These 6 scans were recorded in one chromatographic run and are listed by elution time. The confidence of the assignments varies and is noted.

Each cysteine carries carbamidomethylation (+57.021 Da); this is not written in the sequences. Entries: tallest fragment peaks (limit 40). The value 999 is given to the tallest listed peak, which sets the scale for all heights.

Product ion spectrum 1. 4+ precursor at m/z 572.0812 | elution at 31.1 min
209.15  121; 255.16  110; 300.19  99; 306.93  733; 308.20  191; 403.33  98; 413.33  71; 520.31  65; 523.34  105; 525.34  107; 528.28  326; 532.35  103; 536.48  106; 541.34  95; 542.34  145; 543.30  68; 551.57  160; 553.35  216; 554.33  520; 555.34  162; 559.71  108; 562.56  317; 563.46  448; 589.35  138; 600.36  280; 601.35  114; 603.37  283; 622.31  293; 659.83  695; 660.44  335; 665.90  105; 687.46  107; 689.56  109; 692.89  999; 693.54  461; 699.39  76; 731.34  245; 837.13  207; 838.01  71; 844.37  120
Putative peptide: AHVIVIAATNRPNSIDPALRR via the M+1 peak - 0.75
Peak annotations:
209.15  121 "b2"; 255.16  110 "?"; 300.19  99 "?"; 306.93  733 "y5 2+"; 308.20  191 "b3"; 403.33  98 "b4-H2O"; 413.33  71 "?"; 520.31  65 "b5"; 523.34  105 "?"; 525.34  107 "?"; 528.28  326 "?"; 532.35  103 "?"; 536.48  106 "?"; 541.34  95 "?"; 542.34  145 "?"; 543.30  68 "?"; 551.57  160 "y15 3+"; 553.35  216 "?"; 554.33  520 "?"; 555.34  162 "?"; 559.71  108 "?"; 562.56  317 "?"; 563.46  448 "?"; 589.35  138 "y16 3+"; 600.36  280 "?"; 601.35  114 "?"; 603.37  283 "?"; 622.31  293 "b12 2+ or y17 3+"; 659.83  695 "y18 3+"; 660.44  335 "?"; 665.90  105 "?"; 687.46  107 "?"; 689.56  109 "?"; 692.89  999 "y19 3+"; 693.54  461 "?"; 699.39  76 "?"; 731.34  245 "?"; 837.13  207 "b16 2+"; 838.01  71 "?"; 844.37  120 "?"

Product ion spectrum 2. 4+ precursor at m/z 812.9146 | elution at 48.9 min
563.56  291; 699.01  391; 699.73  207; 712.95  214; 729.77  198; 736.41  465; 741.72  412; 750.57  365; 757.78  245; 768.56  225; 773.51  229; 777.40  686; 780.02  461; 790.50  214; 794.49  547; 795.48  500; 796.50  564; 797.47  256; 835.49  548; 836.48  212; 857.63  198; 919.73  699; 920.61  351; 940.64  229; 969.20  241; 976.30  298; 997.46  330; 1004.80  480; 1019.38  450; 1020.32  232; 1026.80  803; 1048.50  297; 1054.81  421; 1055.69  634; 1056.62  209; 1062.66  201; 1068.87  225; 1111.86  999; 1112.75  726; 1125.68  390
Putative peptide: VLSEAAGAAAAAAAAPAAVGAAGGSSGSAGSAPVVDGPGR via the M+1 peak - 0.35
Peak annotations:
563.56  291 "b14 2+"; 699.01  391 "?"; 699.73  207 "?"; 712.95  214 "?"; 729.77  198 "?"; 736.41  465 "?"; 741.72  412 "?"; 750.57  365 "?"; 757.78  245 "?"; 768.56  225 "?"; 773.51  229 "?"; 777.40  686 "?"; 780.02  461 "?"; 790.50  214 "?"; 794.49  547 "?"; 795.48  500 "?"; 796.50  564 "y8"; 797.47  256 "y8 isotope"; 835.49  548 "?"; 836.48  212 "?"; 857.63  198 "y21 2+"; 919.73  699 "?"; 920.61  351 "?"; 940.64  229 "?"; 969.20  241 "y24-H2O 2+"; 976.30  298 "?"; 997.46  330 "?"; 1004.80  480 "?"; 1019.38  450 "?"; 1020.32  232 "?"; 1026.80  803 "y25 2+"; 1048.50  297 "?"; 1054.81  421 "b13"; 1055.69  634 "?"; 1056.62  209 "?"; 1062.66  201 "?"; 1068.87  225 "?"; 1111.86  999 "?"; 1112.75  726 "?"; 1125.68  390 "b14"

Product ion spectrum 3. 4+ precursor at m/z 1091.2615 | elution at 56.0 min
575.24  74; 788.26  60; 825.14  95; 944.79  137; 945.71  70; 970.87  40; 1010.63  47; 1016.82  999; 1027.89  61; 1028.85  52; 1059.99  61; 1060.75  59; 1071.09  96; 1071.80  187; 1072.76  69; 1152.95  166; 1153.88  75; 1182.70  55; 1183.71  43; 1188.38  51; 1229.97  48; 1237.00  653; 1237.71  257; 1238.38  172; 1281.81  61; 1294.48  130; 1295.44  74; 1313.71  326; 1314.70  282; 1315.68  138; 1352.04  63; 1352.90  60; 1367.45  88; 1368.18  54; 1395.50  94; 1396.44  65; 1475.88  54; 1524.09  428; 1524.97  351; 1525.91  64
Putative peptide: YPSAVRPFYTMPCSDDPAYSN(deam)SYDVFIRGEEIISGAQR via the M+2 peak - 0.40 / YPSAVRPFYTMPCSDDPAYSNSYDVFIRGEEIISGAQR via the M+3 peak - 0.25 / YPSAVRPFYTMPCSDDPAYSNSYDVFIRGEEIISGAQ(deam)R via the M+2 peak - 0.25
The 1 Da shift has two readings: isotope or deamidation.
Source protein: aspartate--tRNA ligase (CHLRE_06g279150v5, A8J1X8)
Peak annotations under the best match:
575.24  74 "?"; 788.26  60 "?"; 825.14  95 "y22 3+"; 944.79  137 "b16 2+"; 945.71  70 "?"; 970.87  40 "?"; 1010.63  47 "?"; 1016.82  999 "y27 3+"; 1027.89  61 "?"; 1028.85  52 "?"; 1059.99  61 "?"; 1060.75  59 "?"; 1071.09  96 "?"; 1071.80  187 "y19 2+"; 1072.76  69 "?"; 1152.95  166 "y20 2+"; 1153.88  75 "?"; 1182.70  55 "b10"; 1183.71  43 "b10 isotope"; 1188.38  51 "?"; 1229.97  48 "?"; 1237.00  653 "y22 2+"; 1237.71  257 "?"; 1238.38  172 "?"; 1281.81  61 "?"; 1294.48  130 "y23 2+"; 1295.44  74 "?"; 1313.71  326 "b11"; 1314.70  282 "b11 isotope"; 1315.68  138 "?"; 1352.04  63 "y24 2+"; 1352.90  60 "?"; 1367.45  88 "y36 3+"; 1368.18  54 "?"; 1395.50  94 "y25 2+"; 1396.44  65 "?"; 1475.88  54 "?"; 1524.09  428 "y27 2+"; 1524.97  351 "?"; 1525.91  64 "?"

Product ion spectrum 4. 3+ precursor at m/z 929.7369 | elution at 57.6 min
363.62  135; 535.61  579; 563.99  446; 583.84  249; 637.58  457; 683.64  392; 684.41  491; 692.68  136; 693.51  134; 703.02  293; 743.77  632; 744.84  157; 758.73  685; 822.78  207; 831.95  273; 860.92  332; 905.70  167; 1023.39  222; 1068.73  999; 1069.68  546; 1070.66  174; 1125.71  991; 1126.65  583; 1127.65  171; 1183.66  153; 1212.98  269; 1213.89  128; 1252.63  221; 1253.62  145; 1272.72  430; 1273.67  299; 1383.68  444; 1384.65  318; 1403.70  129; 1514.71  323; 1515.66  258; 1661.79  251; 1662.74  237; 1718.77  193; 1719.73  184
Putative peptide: QMGEFGGDTPYSIMFGPDICGYSTR via the M+1 peak - 0.85
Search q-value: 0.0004; Source protein: Calreticulin (Q9STD3)
Peak annotations:
363.62  135 "?"; 535.61  579 "?"; 563.99  446 "?"; 583.84  249 "?"; 637.58  457 "?"; 683.64  392 "b13-H2O 2+"; 684.41  491 "?"; 692.68  136 "b13 2+"; 693.51  134 "?"; 703.02  293 "?"; 743.77  632 "y6"; 744.84  157 "y6 isotope"; 758.73  685 "?"; 822.78  207 "?"; 831.95  273 "?"; 860.92  332 "?"; 905.70  167 "?"; 1023.39  222 "?"; 1068.73  999 "y9"; 1069.68  546 "y9 isotope"; 1070.66  174 "?"; 1125.71  991 "y10"; 1126.65  583 "y10 isotope"; 1127.65  171 "?"; 1183.66  153 "b11"; 1212.98  269 "b22 2+"; 1213.89  128 "?"; 1252.63  221 "b12-H2O"; 1253.62  145 "b12-H2O isotope"; 1272.72  430 "y11"; 1273.67  299 "y11 isotope"; 1383.68  444 "b13"; 1384.65  318 "b13 isotope"; 1403.70  129 "y12"; 1514.71  323 "b14"; 1515.66  258 "b14 isotope"; 1661.79  251 "b15"; 1662.74  237 "b15 isotope"; 1718.77  193 "b16"; 1719.73  184 "b16 isotope"

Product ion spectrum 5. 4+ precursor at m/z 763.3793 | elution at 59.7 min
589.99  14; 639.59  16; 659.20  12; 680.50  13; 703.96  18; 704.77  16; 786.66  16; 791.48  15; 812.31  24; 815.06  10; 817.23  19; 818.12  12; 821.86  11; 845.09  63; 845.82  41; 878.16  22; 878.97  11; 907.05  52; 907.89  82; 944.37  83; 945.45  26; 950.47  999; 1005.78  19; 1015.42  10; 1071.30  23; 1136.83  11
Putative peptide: TVESVVLDETKDVLLEVYAPWCGHCK via the M+3 peak - 0.90
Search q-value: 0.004; Source protein: Protein disulfide-isomerase (PDI, O48949)
Peak annotations:
589.99  14 "?"; 639.59  16 "?"; 659.20  12 "?"; 680.50  13 "?"; 703.96  18 "?"; 704.77  16 "?"; 786.66  16 "?"; 791.48  15 "?"; 812.31  24 "?"; 815.06  10 "?"; 817.23  19 "?"; 818.12  12 "?"; 821.86  11 "?"; 845.09  63 "y21 3+"; 845.82  41 "?"; 878.16  22 "?"; 878.97  11 "?"; 907.05  52 "y23 3+"; 907.89  82 "?"; 944.37  83 "y7"; 945.45  26 "y7 isotope"; 950.47  999 "?"; 1005.78  19 "?"; 1015.42  10 "?"; 1071.30  23 "?"; 1136.83  11 "?"

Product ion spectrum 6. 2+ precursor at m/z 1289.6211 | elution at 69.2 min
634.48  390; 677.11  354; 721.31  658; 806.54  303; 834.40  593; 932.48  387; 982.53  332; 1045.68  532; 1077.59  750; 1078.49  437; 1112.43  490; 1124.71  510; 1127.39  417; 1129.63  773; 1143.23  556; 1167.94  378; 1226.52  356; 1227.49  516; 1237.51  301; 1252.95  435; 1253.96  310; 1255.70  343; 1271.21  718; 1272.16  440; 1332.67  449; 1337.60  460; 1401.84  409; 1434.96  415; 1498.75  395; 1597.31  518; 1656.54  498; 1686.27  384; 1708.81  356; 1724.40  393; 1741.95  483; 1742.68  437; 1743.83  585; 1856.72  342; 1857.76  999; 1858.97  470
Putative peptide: LCYVALDFEQEMATALSSSALEK via the M+2 peak - 0.90
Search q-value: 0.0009; Source protein: Actin (P53498)
Peak annotations:
634.48  390 "?"; 677.11  354 "?"; 721.31  658 "y7"; 806.54  303 "?"; 834.40  593 "y8"; 932.48  387 "?"; 982.53  332 "b8"; 1045.68  532 "?"; 1077.59  750 "y11"; 1078.49  437 "y11 isotope"; 1112.43  490 "?"; 1124.71  510 "?"; 1127.39  417 "?"; 1129.63  773 "?"; 1143.23  556 "?"; 1167.94  378 "?"; 1226.52  356 "?"; 1227.49  516 "?"; 1237.51  301 "?"; 1252.95  435 "?"; 1253.96  310 "?"; 1255.70  343 "?"; 1271.21  718 "?"; 1272.16  440 "?"; 1332.67  449 "?"; 1337.60  460 "y13"; 1401.84  409 "?"; 1434.96  415 "?"; 1498.75  395 "?"; 1597.31  518 "?"; 1656.54  498 "?"; 1686.27  384 "?"; 1708.81  356 "?"; 1724.40  393 "?"; 1741.95  483 "y16"; 1742.68  437 "b15"; 1743.83  585 "b15 isotope"; 1856.72  342 "y17"; 1857.76  999 "?"; 1858.97  470 "?"

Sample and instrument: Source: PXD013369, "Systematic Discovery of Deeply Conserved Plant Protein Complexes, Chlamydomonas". Species sampled: Chlamydomonas reinhardtii. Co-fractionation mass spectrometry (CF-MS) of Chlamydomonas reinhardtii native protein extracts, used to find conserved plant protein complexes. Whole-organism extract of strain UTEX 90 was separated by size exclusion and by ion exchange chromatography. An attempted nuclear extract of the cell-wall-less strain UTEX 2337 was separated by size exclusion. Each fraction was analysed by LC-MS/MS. Sample conditions: run type: fraction series; material: whole cells; fraction: 50. Digested with trypsin. Precursors were fragmented using CID. MS2 resolution: low (0.5 m/z tolerance).